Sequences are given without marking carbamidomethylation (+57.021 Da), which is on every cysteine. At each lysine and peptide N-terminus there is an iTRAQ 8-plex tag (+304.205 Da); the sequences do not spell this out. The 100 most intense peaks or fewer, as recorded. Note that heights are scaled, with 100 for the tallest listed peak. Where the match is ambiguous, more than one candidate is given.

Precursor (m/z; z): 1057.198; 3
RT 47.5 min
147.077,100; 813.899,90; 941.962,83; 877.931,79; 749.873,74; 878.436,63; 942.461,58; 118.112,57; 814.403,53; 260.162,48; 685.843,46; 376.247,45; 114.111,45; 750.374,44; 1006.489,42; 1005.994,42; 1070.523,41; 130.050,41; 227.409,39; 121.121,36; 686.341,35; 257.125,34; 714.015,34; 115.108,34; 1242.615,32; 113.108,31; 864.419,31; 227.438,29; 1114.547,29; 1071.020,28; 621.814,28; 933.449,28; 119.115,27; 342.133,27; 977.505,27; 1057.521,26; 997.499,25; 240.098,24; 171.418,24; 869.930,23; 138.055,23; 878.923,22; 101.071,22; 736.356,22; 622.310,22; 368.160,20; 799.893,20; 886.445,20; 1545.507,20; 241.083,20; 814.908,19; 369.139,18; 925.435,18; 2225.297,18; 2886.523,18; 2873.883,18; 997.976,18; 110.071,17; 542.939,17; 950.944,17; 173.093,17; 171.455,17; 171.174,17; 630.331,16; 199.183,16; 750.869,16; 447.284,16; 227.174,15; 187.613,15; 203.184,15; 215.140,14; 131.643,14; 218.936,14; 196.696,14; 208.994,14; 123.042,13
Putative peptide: AACEQLHQQQQQQQEETAAATLLLQ (confidence 99%)
Mods: only the fixed ones; Chemical formula: C125[13C]7H217N40[15N]O47S; Theoretical neutral mass: 3168.5776 Da; Backbone bonds with an ion: 16 of 24; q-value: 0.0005; Peptide ends: one end was not made by the enzyme
Annotated peaks: 101.071 [imm Q]; 110.071 [imm H]; 113.108 [tag reporter]; 114.111 [tag reporter]; 115.108 [tag reporter]; 118.112 [tag reporter]; 119.115 [tag reporter]; 121.121 [tag reporter]; 130.050 [y1-17]; 147.077 [y1]; 173.093 [internal TA]; 215.140 [internal TL]; 227.174 [internal LL]; 257.125 [internal QQ]; 260.162 [y2]; 376.247 [b1]; 447.284 [b2]; 621.814 [b8(2+)]; 622.310 [b8(2+)+i]; 685.843 [b9(2+)]; 686.341 [b9(2+)+i]; 736.356 [b4]; 749.873 [b10(2+)]; 750.374 [b10(2+)+i]; 813.899 [b11(2+)]; 814.403 [b11(2+)+i]; 814.908 [b11(2+)+2i]; 864.419 [b5]; 877.931 [b12(2+)]; 878.436 [b12(2+)+i]; 933.449 [b13-17(2+)]; 941.962 [b13(2+)]; 942.461 [b13(2+)+i]; 977.505 [b6]; 1005.994 [b14(2+)]; 1006.489 [b14(2+)+i]; 1070.523 [b15(2+)]; 1071.020 [b15(2+)+i]; 1114.547 [b7]; 1242.615 [b8]

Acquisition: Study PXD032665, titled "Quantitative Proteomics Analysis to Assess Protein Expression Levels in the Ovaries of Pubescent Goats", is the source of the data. The sample was obtained from Capra hircus. Recorded for this sample: strain: Anhui white goat; material: ovary; itraq mix: prepubertal and pubertal ovaries. Peptides were generated by digestion with trypsin. The peptides were measured on Q Exactive HF.